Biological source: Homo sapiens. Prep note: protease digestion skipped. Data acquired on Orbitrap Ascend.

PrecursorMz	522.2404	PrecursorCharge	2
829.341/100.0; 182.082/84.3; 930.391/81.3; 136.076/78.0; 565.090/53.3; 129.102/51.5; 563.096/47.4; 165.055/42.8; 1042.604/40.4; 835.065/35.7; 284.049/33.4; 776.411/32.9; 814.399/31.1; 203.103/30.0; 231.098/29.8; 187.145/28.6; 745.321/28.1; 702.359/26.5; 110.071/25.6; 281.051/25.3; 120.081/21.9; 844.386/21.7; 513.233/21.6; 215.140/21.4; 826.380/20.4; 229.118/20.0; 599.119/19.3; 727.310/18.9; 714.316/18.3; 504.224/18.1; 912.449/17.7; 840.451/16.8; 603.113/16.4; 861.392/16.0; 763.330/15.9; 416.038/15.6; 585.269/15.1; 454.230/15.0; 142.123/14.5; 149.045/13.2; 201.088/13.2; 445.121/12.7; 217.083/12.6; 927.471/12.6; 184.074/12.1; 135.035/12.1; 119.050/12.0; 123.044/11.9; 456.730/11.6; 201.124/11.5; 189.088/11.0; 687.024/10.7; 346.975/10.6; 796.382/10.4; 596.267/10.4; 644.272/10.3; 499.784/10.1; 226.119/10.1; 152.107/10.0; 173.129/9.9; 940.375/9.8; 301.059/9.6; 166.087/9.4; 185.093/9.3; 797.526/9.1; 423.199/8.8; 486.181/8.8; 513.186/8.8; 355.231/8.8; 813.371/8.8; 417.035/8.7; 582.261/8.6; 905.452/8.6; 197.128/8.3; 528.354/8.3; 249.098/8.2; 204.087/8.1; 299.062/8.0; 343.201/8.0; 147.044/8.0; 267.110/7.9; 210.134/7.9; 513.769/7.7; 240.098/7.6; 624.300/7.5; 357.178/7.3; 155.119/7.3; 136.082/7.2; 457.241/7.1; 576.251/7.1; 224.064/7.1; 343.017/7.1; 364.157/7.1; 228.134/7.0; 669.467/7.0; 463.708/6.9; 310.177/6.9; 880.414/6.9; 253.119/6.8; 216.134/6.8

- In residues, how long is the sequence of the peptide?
  9 amino acid residues.

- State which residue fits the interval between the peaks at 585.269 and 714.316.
  Gap 129.047: glutamate (E), residue mass 129.043.

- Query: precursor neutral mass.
  Taking the proton mass 1.00728 off the m/z and then multiplying by 2 gives 1042.466 Da.

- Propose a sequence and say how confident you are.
  LTDEMGSKY (99%)

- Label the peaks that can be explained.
  829.341	y7
182.082	y1
930.391	y8
136.076	imm(Y)
187.145	a2
844.386	b8-H2O
513.233	precursor-H2O^2+
215.140	b2
714.316	y6
585.269	y5
454.230	y4
197.128	b2-H2O
310.177	y2

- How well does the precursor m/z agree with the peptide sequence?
  The deviation from the calculated m/z of 522.2393 is +2.0 ppm.

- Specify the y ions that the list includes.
  y1, y2, y4, y5, y6, y7 and y8.

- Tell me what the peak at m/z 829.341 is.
  Peak at m/z 829.341, assigned y7: the last 7 residues (DEMGSKY), charge 1+.